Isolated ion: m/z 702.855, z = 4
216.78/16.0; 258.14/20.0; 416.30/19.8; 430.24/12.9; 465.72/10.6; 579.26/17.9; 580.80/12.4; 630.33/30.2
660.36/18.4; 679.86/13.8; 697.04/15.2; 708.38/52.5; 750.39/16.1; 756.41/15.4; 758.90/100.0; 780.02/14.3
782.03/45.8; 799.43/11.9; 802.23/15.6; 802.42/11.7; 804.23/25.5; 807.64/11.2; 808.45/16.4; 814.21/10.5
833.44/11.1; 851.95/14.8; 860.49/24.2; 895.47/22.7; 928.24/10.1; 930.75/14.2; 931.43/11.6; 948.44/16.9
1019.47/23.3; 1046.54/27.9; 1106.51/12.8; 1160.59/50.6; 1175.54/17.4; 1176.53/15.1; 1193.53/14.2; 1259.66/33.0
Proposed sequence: NATTRETSSASSVTGVVNGESLEDIRK
Confidence: very high, 99%
Backbone bonds with an ion: 13 of 26
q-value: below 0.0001
Source protein: Protein HIRA (Hira, Q61666)
Position in protein: 417-443
Neutral mass: 2807.391 Da
Order not fixed by the main ion series: N1-S9, G19-E20, S21-L22, E23-D24, I25-K27
Fragment assignments:
* 758.90 = y14++
* 708.38 = y13++
* 1160.59 = y10
* 1259.66 = y11
* 630.33 = y11++
* 1046.54 = y9
* 860.49 = y7
* 1019.47 = b10
* 895.47 = y17++
* 258.14 = int(VTG)
* 416.30 = y3
* 660.36 = y5
* 1175.54 = b12-H2O
* 948.44 = b9
* 808.45 = y15++
* 750.39 = y14-NH3++
* 756.41 = y6-NH3
* 1176.53 = b12-NH3
* 851.95 = y16++
* 1193.53 = b12
* 679.86 = y12++
* 430.24 = int(ATTR)
* 1106.51 = b11
* 580.80 = y10++
* 799.43 = y15-H2O++
* 465.72 = b9-H2O++

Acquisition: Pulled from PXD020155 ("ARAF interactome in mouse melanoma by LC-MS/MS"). Taxon: Mus musculus. Conditions of this sample: strain: NRAS-mutated mouse melanoma cells; material: cultured melanoma cells; medium: HAM F-12 with 10% fetal bovine serum; extract: anti-ARAF immunoprecipitation, on-bead tryptic digest. Enzyme: trypsin. Measured on Q Exactive HF-X (HCD).